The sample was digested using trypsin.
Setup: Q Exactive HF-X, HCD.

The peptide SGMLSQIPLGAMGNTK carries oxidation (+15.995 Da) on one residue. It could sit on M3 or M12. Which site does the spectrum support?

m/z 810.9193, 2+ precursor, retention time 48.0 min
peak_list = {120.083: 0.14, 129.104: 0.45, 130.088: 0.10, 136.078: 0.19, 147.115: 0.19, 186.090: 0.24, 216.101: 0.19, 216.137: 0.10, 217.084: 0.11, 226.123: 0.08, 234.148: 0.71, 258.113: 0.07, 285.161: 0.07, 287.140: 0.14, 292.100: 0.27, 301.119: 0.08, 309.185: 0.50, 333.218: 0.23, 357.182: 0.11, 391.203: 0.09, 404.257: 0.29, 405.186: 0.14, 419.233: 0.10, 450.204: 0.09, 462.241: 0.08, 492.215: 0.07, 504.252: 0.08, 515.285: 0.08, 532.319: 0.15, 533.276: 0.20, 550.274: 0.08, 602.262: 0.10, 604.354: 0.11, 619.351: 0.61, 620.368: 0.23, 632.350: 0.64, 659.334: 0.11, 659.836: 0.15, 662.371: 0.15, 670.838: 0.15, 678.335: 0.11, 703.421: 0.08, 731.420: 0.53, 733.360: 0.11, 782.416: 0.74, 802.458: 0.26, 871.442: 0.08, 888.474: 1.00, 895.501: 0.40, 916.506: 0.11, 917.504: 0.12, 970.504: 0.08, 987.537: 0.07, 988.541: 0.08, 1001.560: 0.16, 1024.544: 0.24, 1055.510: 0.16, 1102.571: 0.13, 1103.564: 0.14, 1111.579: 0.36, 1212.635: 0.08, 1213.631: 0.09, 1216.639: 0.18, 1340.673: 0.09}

The signal assigned to b3 at 292.100, y9 at 888.474 and y10 at 1001.560 is compatible with M3 and not with M12. The modified site is M3, giving SGM[Oxidation]LSQIPLGAMGNTK.

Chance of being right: 0.99
Labelled peaks:
129.10 → y1-H2O
130.09 → y1-NH3
147.12 → y1
292.10 → b3
405.19 → b4
419.23 → y4
492.22 → b5
550.27 → y5
678.34 → y7
733.36 → b7
871.44 → y9-NH3
888.47 → y9
1001.56 → y10
Probable co-eluting peptide: KFDAAVVANADNTSELYSQAVSK [z=3] - y2 234.15, y3 333.22, b3 391.20, y4 404.26, b4 462.24, y5 532.32, b5 533.28, y6 619.35, b6 632.35, b7 731.42, y7 782.42, b8 802.46, y8 895.50, b9 916.51, b10 987.54, y9 1024.54, b11 1102.57, y10 1111.58, y11 1212.64